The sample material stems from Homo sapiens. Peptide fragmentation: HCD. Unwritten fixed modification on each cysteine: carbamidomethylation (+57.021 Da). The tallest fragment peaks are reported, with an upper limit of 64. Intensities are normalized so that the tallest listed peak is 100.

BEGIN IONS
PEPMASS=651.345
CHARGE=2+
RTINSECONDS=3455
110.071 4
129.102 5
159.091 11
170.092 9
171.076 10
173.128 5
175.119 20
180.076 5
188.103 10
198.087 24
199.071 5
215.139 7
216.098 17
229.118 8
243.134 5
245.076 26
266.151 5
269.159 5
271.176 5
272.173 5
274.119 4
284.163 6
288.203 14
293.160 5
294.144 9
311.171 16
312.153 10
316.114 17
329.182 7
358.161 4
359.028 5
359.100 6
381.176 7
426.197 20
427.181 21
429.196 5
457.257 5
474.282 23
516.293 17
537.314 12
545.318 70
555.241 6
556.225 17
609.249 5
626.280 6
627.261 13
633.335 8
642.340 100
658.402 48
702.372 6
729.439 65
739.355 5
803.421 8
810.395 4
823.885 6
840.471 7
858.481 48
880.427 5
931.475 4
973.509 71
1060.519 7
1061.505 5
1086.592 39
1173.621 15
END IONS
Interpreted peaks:
- y(1), 175.119
- y(2), 288.203
- y(3), 474.282
- y(4), 545.318
- y(5), 658.402
- y(6), 729.439
- y(7), 858.481
- y(8), 973.509
- y(9), 1086.592
- y(10), 1173.621
- b(2), 216.098
- b(3), 329.182
- y(2)-NH3, 271.176
- y(3)-NH3, 457.257
- y(7)-H2O, 840.471
- b(2)-H2O, 198.087
- b(2)-NH3, 199.071
- b(3)-H2O, 311.171
- b(3)-NH3, 312.153
- b(4)-H2O, 426.197
- b(4)-NH3, 427.181
- b(5)-H2O, 555.241
- b(5)-NH3, 556.225
- b(6)-H2O, 626.280
- b(6)-NH3, 627.261
- b(7)-H2O, 739.355
- b(8)-H2O, 810.395
- a(2), 188.103
- precursor-H2O²⁺, 642.340
- internal-ID, 229.118
- internal-DE, 245.076
- internal-DEA, 316.114
- internal-IDE, 358.161
- internal-IDEA, 429.196
- imm W, 159.091
Best candidate: QSIDEAIAWLR (prob. 0.99)
Mods: none
Molecular formula: C58H92N16O18
Calculated mass: 1300.6776 Da
Bonds covered: 10 of 10
Protein's organism: Homo sapiens
Precursor neutral mass: 1300.675 Da
Order taken from the database: none